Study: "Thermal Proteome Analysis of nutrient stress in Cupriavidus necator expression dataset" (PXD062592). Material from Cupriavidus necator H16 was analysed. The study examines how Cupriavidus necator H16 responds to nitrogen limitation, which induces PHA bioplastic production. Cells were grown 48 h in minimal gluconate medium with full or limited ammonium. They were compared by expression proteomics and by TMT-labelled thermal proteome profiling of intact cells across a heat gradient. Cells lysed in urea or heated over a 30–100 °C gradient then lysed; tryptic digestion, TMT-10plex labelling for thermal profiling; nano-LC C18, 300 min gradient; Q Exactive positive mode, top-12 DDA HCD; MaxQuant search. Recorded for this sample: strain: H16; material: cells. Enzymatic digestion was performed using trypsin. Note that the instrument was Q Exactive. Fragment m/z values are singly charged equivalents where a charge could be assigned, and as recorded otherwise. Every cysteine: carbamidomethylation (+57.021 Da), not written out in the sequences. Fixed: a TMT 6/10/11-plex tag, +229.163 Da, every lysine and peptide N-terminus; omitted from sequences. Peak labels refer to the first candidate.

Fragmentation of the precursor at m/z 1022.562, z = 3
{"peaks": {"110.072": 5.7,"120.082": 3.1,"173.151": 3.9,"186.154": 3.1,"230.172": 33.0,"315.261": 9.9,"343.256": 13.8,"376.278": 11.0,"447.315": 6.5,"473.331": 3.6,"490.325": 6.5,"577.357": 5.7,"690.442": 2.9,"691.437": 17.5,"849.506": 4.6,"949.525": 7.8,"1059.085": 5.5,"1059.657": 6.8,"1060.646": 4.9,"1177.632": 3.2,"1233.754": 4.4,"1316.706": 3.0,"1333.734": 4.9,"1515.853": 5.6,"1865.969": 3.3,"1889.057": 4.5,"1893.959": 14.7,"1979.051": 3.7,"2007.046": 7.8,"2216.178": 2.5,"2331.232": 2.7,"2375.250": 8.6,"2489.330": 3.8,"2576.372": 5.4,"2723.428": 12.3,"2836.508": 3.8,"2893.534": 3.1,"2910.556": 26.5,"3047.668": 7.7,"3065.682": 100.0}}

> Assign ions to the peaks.
| m/z | ion |
|---|---|
| 376.278 | y1 |
| 447.315 | y2 |
| 691.437 | y4 |
| 849.506 | y6 |
| 1889.057 | y15 |
| 1059.085 | y17^2+ |
| 2489.330 | y21 |
| 2576.372 | y22 |
| 2723.428 | y23 |
| 343.256 | b1 |
| 490.325 | b2 |
| 577.357 | b3 |
| 690.442 | b4 |
| 949.525 | b7 |
| 1177.632 | b9 |
| 1333.734 | b10 |
| 1893.959 | b15 |
| 2007.046 | b16 |
| 2375.250 | b20 |
| 1316.706 | b10-NH3 |
| 315.261 | a1 |
| 1865.969 | a15 |
| 1979.051 | a16 |
| 3065.682 | prec |
| 120.082 | F immonium |
| 230.172 | tag ion |

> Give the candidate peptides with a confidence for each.
IFSISGDVERPGNYEIPLGTPFAK, probability 99%

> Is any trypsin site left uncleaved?
Zero missed sites.

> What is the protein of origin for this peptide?
NADH-quinone oxidoreductase subunit F (nuoF, Q0KCS5), residues 247 to 270.